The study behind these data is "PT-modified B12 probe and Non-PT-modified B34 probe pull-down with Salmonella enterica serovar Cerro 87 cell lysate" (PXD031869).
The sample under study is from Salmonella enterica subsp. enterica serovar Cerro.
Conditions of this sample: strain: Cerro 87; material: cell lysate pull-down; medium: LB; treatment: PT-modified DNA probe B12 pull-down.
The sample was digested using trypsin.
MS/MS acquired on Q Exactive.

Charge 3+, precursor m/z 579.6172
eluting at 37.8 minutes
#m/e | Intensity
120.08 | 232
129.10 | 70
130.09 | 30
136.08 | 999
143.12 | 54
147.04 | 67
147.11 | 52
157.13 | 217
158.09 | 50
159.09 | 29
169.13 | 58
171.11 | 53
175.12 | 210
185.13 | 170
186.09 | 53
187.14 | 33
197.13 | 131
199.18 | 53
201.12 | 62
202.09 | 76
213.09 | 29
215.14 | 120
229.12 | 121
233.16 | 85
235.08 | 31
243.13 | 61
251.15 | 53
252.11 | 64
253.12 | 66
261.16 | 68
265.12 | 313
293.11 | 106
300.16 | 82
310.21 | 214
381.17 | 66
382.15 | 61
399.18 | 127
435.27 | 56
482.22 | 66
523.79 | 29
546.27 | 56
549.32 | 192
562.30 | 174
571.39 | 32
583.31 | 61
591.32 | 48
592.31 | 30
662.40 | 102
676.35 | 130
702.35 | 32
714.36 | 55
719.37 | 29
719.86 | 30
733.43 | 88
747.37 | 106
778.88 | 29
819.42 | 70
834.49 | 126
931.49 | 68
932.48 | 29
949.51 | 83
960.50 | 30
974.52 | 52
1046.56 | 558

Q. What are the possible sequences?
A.
1. YEFNHPDTALNFIR | 0.99

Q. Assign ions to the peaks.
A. Imm-F = 120.08, Imm-Y = 136.08, internal AL-CO = 157.13, y1-NH3+ = 158.09, y1+ = 175.12, internal AL = 185.13, internal PD = 213.09, internal FI-CO = 233.16, internal NH = 252.11, internal FI = 261.16, a2+ = 265.12, b2+ = 293.11, internal FNH = 399.18, y3+ = 435.27, y4+ = 549.32, y10-H2O++ = 583.31, y10++ = 592.31, y5+ = 662.40, y12-NH3++ = 714.36, y6+ = 733.43, y13-NH3++ = 778.88, y7+ = 834.49, y8-H2O+ = 931.49, y8-NH3+ = 932.48, y8+ = 949.51, y9+ = 1046.56

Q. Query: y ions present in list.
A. y1, y3, y4, y5, y6, y7, y8, y9 and y10.

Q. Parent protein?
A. LysR family transcriptional regulator (A6E75_17315, A0A2T9QCA0), residues 216 to 229 (shared; other genes: 3).

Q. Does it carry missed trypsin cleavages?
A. No missed cleavages.

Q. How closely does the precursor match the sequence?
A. Calc. m/z 579.6179, error -1.2 ppm.